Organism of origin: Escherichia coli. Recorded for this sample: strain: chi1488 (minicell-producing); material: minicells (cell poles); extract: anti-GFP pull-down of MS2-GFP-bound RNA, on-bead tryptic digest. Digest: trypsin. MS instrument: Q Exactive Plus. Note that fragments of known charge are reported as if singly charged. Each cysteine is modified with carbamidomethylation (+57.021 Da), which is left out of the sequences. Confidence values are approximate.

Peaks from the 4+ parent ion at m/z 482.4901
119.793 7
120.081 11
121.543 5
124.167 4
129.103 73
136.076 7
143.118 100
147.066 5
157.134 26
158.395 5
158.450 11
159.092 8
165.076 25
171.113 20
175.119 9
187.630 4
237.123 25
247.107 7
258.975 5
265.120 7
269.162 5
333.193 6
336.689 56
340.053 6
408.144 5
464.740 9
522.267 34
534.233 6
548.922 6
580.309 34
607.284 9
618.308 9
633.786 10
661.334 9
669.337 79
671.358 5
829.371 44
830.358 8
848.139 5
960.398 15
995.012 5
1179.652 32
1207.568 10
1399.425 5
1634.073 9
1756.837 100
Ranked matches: {"AVLEERADDMKFFAER": "fairly high"}
Mods: none
Molecular formula: C84H131N23O27S
Calculated monoisotopic mass: 1925.9305 Da
Precursor mass error: +0.4 ppm
Share of listed intensity explained: 41%
Cleavages seen: 5 of 15
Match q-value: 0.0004
Protein's organism: Escherichia coli
Fragment assignments:
120.081	immonium F
143.118	a2+
171.113	b2+
175.119	y1+
464.740	y7++
522.267	y4+
669.337	y5+
1756.837	y14+